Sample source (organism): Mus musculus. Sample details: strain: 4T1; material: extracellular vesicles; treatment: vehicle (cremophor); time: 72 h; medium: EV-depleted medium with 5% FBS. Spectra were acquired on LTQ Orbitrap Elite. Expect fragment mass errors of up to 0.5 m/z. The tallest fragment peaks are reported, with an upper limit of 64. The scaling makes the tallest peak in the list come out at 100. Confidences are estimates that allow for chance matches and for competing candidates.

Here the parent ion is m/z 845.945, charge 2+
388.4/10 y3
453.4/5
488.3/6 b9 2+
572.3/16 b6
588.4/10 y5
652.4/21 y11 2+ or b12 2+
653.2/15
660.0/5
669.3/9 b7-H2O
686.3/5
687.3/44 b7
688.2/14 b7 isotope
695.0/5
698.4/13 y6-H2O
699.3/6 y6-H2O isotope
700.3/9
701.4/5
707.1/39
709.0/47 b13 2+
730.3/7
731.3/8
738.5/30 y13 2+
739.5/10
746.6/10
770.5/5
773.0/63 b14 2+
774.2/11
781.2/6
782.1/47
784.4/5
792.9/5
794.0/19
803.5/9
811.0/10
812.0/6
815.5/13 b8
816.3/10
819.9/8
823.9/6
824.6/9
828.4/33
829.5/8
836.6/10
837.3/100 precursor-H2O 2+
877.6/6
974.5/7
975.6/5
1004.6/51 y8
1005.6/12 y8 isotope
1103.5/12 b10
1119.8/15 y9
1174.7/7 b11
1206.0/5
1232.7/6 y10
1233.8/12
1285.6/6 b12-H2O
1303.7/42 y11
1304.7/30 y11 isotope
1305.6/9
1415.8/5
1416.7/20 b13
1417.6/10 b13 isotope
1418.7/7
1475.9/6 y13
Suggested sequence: SKGDALDKC(cam)QAELKK
Probability correct: 99%
Formula: C70H123N21O25S
Explained intensity: 61%
Bond coverage: 12 of 14
Source protein: BAR/IMD domain-containing adapter protein 2 (Baiap2, Q8BKX1)
Precursor neutral mass: 1689.875 Da
Residues whose order the peaks leave open: S1-K2, G3-D4